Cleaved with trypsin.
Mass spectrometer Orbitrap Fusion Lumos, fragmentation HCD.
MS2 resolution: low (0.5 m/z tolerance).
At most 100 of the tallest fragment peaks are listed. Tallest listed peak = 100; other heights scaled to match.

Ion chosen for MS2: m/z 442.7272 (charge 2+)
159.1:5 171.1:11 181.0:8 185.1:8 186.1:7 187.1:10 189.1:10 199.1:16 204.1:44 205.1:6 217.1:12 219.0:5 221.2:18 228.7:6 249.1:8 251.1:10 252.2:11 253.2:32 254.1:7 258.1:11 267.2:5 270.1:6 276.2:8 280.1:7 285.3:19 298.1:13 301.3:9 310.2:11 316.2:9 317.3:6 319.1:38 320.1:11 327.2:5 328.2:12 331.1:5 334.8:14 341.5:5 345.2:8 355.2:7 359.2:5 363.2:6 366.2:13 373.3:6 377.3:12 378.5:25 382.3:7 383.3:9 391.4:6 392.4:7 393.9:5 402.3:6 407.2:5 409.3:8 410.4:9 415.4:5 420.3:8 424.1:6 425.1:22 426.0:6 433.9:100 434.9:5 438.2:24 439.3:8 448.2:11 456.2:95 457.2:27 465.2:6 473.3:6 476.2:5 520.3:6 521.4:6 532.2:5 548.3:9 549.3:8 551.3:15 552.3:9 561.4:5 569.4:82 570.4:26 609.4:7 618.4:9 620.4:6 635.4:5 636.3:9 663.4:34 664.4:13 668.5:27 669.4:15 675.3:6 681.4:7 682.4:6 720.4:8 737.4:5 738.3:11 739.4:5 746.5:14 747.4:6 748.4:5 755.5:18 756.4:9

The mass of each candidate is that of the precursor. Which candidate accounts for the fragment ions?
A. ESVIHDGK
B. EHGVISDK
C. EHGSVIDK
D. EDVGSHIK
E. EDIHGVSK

Option A.

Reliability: high, 99%
What each peak is: y2-NH3 (187.1); a2 (189.1); b2-H2O (199.1); y2 (204.1); b2 (217.1); y5^2 (285.3); b3-H2O (298.1); b3 (316.2); y3 (319.1); y6^2 (334.8); y7^2 (378.5); parent-H2O^2 (433.9); y4-H2O (438.2); y4 (456.2); y4 iso1 (457.2); b5-H2O (548.3); y5 (569.4); y5 iso1 (570.4); b6-H2O (663.4); b6-H2O iso1 (664.4); y6 (668.5); y6 iso1 (669.4); b6 (681.4); b7-H2O (720.4); y7-H2O (737.4); b7 (738.3); b7 iso1 (739.4); y7 (755.5); y7 iso1 (756.4)